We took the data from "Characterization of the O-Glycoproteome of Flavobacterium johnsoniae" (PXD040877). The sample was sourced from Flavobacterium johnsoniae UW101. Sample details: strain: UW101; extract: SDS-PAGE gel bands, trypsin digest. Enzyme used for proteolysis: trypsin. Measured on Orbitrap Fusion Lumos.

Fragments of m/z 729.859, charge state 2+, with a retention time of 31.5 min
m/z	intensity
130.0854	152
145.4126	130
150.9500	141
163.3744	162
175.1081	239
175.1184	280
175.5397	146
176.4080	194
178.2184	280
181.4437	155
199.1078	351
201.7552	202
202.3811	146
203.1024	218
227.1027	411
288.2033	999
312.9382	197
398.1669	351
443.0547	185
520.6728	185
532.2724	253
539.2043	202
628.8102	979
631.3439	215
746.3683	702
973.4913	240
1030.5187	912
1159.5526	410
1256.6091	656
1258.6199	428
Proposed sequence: TTPEGNIDVEDLR - very high
Mods: none
Chemical formula: C60H99N17O25
Monoisotopic mass: 1457.6998 Da
Bond coverage: 9 of 12
From protein: Glycine dehydrogenase (decarboxylating) (gcvP, A5FMT0)
Location: 616-628
Residues whose order the peaks leave open: N6-I7, E10-D11
Identified fragments:
175.1184 → y1
288.2033 → y2
532.2724 → y4
631.3439 → y5
746.3683 → y6
973.4913 → y8
1030.5187 → y9
1159.5526 → y10
1256.6091 → y11
628.8102 → y11²⁺
203.1024 → b2
175.1081 → a2
199.1078 → internal TP
227.1027 → internal PE
398.1669 → internal PEGN